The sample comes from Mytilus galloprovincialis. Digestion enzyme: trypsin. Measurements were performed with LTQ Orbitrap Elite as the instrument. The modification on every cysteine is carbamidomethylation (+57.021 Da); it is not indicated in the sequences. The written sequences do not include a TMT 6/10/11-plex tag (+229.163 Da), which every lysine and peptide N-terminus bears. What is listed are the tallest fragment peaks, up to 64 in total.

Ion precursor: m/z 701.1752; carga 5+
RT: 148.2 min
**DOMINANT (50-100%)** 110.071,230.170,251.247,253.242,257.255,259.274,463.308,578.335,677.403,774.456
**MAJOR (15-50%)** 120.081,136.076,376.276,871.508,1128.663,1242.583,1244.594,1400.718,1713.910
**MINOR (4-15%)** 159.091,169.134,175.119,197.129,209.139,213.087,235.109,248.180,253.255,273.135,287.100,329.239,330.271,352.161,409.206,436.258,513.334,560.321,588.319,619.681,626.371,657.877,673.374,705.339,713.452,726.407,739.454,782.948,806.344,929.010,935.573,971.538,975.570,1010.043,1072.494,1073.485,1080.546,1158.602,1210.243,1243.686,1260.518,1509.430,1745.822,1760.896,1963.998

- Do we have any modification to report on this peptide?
  Nope.

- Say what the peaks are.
  y1+ +K 376.276
y2+ +S 463.308
y3+ +D 578.335
y4+ +V 677.403
y5+ +P 774.456
y6+ +P 871.508
y6++ 436.258
b6+ 1128.663
b7++ +W 657.877
b8++ +H 726.407
b9++ +L 782.948
b12++ +YQY 1010.043
y3-H2O+ 560.321
internal-PV-CO 169.134
internal-PV 197.129
internal-PD 213.087
internal-HVD 352.161
internal-PPVD 409.206
immonium H 110.071
immonium F 120.081
immonium Y 136.076
immonium W 159.091
whole tag 230.170

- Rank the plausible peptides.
  1) LESKPDWHLYQYHVDFNPPVDSK: 99%

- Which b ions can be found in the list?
  b6, b7, b8, b9 and b12.

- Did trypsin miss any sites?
  Zero.